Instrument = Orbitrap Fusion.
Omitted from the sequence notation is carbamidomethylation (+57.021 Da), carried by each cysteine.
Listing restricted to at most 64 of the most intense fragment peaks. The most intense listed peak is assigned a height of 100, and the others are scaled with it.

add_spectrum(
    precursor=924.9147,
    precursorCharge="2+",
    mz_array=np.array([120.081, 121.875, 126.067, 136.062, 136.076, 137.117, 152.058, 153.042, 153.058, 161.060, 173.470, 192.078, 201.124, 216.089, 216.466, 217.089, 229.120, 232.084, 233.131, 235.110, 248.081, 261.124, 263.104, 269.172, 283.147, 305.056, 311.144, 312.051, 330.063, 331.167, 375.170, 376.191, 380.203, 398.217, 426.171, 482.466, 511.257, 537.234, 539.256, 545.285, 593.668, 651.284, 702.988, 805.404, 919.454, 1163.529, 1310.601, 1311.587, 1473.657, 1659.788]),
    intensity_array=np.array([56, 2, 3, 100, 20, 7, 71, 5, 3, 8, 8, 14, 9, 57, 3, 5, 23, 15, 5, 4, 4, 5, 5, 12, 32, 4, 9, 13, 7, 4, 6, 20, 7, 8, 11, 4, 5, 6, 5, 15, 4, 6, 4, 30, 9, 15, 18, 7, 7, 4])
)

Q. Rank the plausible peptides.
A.
1) IDFYFDENPYFENK(+8) (prob. 99%)

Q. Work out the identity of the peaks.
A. 120.08 = Imm-F | 136.08 = Imm-Y | 137.12 = y1-18 | 201.12 = a2 | 229.12 = b2 | 269.17 = y2 | 375.17 = int NPY | 376.19 = b3 | 380.20 = y3-18 | 398.22 = y3 | 426.17 = int DFY | 511.26 = a4 | 537.23 = int PYFE | 539.26 = b4 | 545.29 = y4 | 651.28 = int PYFEN | 805.40 = y6 | 919.45 = y7 | 1163.53 = y9 | 1310.60 = y10 | 1311.59 = y10 iso1 | 1473.66 = y11